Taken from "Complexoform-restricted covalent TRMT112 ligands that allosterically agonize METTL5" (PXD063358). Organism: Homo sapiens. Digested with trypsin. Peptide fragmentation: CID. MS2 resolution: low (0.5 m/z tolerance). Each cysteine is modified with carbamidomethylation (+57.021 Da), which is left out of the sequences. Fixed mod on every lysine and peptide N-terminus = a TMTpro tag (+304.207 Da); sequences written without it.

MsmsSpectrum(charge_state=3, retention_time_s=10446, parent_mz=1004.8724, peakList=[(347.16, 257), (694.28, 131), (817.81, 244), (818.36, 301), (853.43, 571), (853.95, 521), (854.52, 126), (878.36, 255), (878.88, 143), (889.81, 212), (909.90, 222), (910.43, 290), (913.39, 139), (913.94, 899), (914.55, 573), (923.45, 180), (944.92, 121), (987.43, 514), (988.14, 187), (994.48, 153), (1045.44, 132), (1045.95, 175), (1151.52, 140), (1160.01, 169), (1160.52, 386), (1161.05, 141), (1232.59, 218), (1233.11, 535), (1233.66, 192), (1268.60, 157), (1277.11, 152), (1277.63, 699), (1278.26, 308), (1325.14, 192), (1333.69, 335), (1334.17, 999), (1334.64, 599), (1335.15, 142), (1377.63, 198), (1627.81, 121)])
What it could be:
1) VVAQGTGSTTDLEAALSIAQTYALSQL, probability 60%
Observed mass: 3011.595 Da
Fragment annotation: 347.16: y3, 694.28: y6, 923.45: y8, 994.48: y9, 818.36: b14++, 853.43: b15++, 910.43: b16++, 1045.95: b19++, 1160.52: b21++, 1277.63: b23++, 1334.17: b24++, 1377.63: b25++, 1232.59: b22-H2O++